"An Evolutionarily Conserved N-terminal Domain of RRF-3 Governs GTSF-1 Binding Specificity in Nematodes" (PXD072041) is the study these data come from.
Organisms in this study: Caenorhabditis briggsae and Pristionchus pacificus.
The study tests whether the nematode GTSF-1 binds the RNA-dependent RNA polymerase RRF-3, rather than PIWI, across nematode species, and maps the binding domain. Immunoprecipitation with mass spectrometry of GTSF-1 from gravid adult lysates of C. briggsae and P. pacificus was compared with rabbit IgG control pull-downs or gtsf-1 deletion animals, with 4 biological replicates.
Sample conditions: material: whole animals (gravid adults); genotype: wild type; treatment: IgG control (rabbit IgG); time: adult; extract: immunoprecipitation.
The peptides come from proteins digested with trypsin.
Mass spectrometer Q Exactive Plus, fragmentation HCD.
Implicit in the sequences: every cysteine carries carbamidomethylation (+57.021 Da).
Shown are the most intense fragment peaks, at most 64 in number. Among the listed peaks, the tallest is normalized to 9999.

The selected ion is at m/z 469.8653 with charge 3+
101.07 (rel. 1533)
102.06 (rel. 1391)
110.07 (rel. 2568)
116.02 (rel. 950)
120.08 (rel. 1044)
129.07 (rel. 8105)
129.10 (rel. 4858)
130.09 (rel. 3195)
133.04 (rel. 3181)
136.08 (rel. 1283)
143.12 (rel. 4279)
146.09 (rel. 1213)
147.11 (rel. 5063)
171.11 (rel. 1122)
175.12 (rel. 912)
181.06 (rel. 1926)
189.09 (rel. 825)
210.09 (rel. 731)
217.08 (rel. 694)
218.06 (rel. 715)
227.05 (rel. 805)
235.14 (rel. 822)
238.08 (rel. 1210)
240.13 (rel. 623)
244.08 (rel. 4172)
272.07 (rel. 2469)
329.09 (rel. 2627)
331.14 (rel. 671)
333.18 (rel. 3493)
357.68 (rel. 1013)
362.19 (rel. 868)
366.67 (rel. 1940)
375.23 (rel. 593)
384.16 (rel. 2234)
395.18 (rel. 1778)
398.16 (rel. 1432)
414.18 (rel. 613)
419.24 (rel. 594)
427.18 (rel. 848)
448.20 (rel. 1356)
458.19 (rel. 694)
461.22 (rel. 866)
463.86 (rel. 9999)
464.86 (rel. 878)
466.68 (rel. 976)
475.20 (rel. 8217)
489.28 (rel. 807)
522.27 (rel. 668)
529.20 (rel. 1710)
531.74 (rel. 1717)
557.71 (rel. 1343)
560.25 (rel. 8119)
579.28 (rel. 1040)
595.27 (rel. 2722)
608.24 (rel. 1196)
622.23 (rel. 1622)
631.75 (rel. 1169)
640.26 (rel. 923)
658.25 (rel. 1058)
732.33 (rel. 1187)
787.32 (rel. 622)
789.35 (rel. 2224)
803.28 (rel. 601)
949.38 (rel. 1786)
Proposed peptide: QCGLCGHFDGEK
Match confidence: uncertain
Alternatives: QCGICGHFDGEK - uncertain
Leucine and isoleucine cannot be told apart here.
Annotation, assuming the first: a1 101.07, imm(E) 102.06, imm(H) 110.07, imm(F) 120.08, y1-H2O 129.10, y1-NH3 130.09, imm(C(cam)) 133.04, internal-GL-CO 143.12, y1 147.11, internal-GL 171.11, internal-CG 218.06, b2-NH3 272.07, b3-NH3 329.09, internal-CGL 331.14, y3 333.18, y6^2 366.67, y7^2 395.18, b7-H2O^2 398.16, y11^3 427.18, y4 448.20, p-H2O^3 463.86, y8-NH3^2 466.68, y8^2 475.20, b9-H2O^2 529.20, y9^2 531.74, b10-H2O^2 557.71, y10^2 560.25, y5 595.27, b11-H2O^2 622.23, y11-NH3^2 631.75, y11^2 640.26, b6-H2O 658.25, y6 732.33, y7 789.35, y8 949.38